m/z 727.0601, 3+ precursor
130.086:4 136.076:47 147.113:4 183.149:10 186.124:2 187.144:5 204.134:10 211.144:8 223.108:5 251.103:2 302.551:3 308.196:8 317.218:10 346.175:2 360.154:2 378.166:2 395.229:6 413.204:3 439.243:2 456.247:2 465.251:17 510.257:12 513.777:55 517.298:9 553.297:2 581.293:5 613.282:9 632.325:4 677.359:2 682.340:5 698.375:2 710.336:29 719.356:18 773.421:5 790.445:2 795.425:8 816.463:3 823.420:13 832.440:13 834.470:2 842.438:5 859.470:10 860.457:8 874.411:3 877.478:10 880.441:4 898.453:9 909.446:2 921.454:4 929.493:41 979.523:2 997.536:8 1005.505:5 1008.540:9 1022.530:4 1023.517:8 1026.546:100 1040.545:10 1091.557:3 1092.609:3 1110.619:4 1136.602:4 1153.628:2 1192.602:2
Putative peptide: KK(carb)FETLSYLPPLSDAELGK (50%); or K(carb)KFETLSYLPPLSDAELGK (30%); or (carb)-KKFETLSYLPPLSDAELGK (10%)
Protein match: Ribulose bisphosphate carboxylase small subunit, chloroplastic (RBCS, A0A151T097)
Taxon: Cajanus cajan
Observed mass: 2178.158 Da
Labelled peaks (first sequence): y1-NH3 (130.086); imm. Y (136.076); y1 (147.113); internal-LP-CO (183.149); y2-H2O (186.124); y2 (204.134); internal-LP (211.144); internal-SY-CO (223.108); internal-SY (251.103); internal-LPP (308.196); y3 (317.218); internal-FET-H2O (360.154); internal-FET (378.166); internal-PPLS (395.229); internal-PLSD (413.204); b7++ (439.243); y9-H2O++ (456.247); y9++ (465.251); internal-PPLSD (510.257); y10++ (513.777); y5 (517.298); internal-PPLSDA (581.293); internal-PLSDAE (613.282); y6 (632.325); b5 (677.359); y7 (719.356); b6-NH3 (773.421); b6 (790.445); b14-NH3++ (823.420); y8 (832.440); b7-H2O (859.470); b7-NH3 (860.457); b7 (877.478); y9 (929.493); b17-H2O++ (979.523); y10-H2O (1008.540); b8-H2O (1022.530); b8-NH3 (1023.517); y10 (1026.546); b8 (1040.545); b9-NH3 (1136.602); b9 (1153.628)

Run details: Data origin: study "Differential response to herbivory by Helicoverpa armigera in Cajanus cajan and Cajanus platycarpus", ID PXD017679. Taxon: Cajanus cajan. Sample details: material: leaf. The digesting enzyme was trypsin. Which instrument? Q Exactive HF.